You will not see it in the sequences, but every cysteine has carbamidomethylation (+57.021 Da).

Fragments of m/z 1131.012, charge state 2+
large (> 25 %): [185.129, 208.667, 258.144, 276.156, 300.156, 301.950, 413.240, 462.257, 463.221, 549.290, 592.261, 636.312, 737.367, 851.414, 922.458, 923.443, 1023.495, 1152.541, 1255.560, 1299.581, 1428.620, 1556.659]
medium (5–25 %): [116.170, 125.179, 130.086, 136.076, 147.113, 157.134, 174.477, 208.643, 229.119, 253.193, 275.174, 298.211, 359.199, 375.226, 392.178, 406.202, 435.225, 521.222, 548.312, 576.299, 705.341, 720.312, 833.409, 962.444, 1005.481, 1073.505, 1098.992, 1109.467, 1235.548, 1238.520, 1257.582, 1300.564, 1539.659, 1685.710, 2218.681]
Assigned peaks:
130.086	y1-NH3+
136.076	imm Y
147.113	y1+
157.134	a2+
185.129	b2+
229.119	LD internal
258.144	y2-H2O+
276.156	y2+
298.211	b3+
300.156	ALD internal
375.226	y3+
413.240	b4+
462.257	y4+
463.221	ALDY internal
521.222	LDYE internal
548.312	a5+
549.290	y5+
576.299	b5+
636.312	y6+
705.341	b6+
737.367	y7+
833.409	b7+
851.414	y8+
922.458	y9+
962.444	b8+
1005.481	y10-H2O+
1023.495	y10+
1109.467	b9+
1152.541	y11+
1238.520	b10+
1299.581	y12+
1428.620	y13+
1539.659	y14-NH3+
1556.659	y14+
1685.710	y15+
Assignment: IALDYEQEM[+15.9949]ETANTSSSVEK (confidence 99%)
Modified residues: oxidation on M9
Chemical formula: C93H149N23O40S
Intensity explained: 70%
Cleavages seen: 18 of 19
Peptide ends: one end was not made by the enzyme

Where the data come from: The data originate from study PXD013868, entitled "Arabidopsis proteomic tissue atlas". Taxon: Arabidopsis thaliana. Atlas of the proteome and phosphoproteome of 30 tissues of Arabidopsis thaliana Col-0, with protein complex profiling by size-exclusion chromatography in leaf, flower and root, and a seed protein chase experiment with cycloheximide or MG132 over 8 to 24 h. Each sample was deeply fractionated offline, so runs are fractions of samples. The sample: strain: Columbia-0; genotype: wild type. For digestion, trypsin was used. How were the spectra acquired? On Q Exactive HF, using HCD.